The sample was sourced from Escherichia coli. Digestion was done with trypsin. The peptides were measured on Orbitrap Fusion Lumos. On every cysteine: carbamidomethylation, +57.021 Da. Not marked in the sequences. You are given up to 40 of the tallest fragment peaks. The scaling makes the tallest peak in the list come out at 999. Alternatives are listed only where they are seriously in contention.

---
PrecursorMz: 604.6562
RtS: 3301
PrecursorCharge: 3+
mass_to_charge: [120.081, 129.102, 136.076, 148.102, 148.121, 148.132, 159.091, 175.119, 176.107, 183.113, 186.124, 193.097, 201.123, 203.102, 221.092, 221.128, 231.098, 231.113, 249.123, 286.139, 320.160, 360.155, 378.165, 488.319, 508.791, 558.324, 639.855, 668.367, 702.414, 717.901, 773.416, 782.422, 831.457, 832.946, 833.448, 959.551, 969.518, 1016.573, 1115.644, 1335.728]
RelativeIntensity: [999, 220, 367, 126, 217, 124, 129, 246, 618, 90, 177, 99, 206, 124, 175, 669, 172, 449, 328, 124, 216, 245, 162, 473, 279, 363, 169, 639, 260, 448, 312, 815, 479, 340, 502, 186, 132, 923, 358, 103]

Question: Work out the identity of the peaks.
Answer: {"y1": 175.119, "y4": 488.319, "y6": 702.414, "y7": 831.457, "y8": 959.551, "y9": 1016.573, "y9 2+": 508.791, "y10": 1115.644, "y10 2+": 558.324, "y11 2+": 639.855, "y12": 1335.728, "y12 2+": 668.367, "y13 2+": 717.901, "y14 2+": 782.422, "y15 2+": 832.946, "b2": 249.123, "b3": 378.165, "y14-H2O 2+": 773.416, "b2-H2O": 231.113, "b3-H2O": 360.155, "a2": 221.128, "internal SI-H2O": 183.113, "internal GK": 186.124, "internal GY-CO": 193.097, "internal SI": 201.123, "internal TE-CO": 203.102, "internal GY": 221.092, "internal TE": 231.098, "internal EVG": 286.139, "internal VGY": 320.160, "imm F": 120.081, "imm Y": 136.076, "y15 2+ 13C": 833.448}

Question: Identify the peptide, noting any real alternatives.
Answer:
1. FTEVGYVGKEVDSIIR [almost certain]

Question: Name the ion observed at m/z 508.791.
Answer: At m/z 508.791: y9 2+, corresponding to the last 9 residues (GKEVDSIIR), charge 2+.